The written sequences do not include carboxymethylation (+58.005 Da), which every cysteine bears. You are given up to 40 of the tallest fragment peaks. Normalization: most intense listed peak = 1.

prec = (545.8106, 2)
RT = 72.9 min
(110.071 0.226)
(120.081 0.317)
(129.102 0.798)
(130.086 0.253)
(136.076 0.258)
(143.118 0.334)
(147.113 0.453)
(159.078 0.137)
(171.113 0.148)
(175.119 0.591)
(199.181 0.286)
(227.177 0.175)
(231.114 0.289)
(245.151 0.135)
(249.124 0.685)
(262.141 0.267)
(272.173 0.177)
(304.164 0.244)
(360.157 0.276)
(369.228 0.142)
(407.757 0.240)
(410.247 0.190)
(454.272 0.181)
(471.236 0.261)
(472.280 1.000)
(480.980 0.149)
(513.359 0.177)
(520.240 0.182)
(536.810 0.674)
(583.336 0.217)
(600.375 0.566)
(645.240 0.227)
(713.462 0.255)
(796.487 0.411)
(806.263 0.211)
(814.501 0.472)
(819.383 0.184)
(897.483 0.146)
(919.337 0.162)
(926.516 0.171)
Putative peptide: EFTIKPLDK (confidence 99%)
Modified residues: none
Molecular formula: C51H83N11O15
Mass error: -0.3 ppm
Intensity explained: 52%
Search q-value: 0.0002
Species: Homo sapiens
Neutral mass: 1089.607 Da
Order not fixed by the main ion series: E1-F2, P6-L7
Labelled peaks: 120.081 -> imm F | 129.102 -> y1-H2O | 130.086 -> y1-NH3 | 147.113 -> y1 | 249.124 -> a2 | 262.141 -> y2 | 360.157 -> b3-H2O | 407.757 -> y7 2+ | 454.272 -> y4-H2O | 472.280 -> y4 | 536.810 -> precursor-H2O 2+ | 600.375 -> y5 | 713.462 -> y6 | 814.501 -> y7

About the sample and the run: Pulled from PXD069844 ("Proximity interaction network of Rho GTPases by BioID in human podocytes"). The sample under study is from Homo sapiens. Conditions of this sample: material: immortalized podocytes, streptavidin pulldown; treatment: BioID bait Rac1; genotype: wild type. Peptides were produced with trypsin as the protease. The mass spectrometer used for acquisition was Orbitrap Fusion.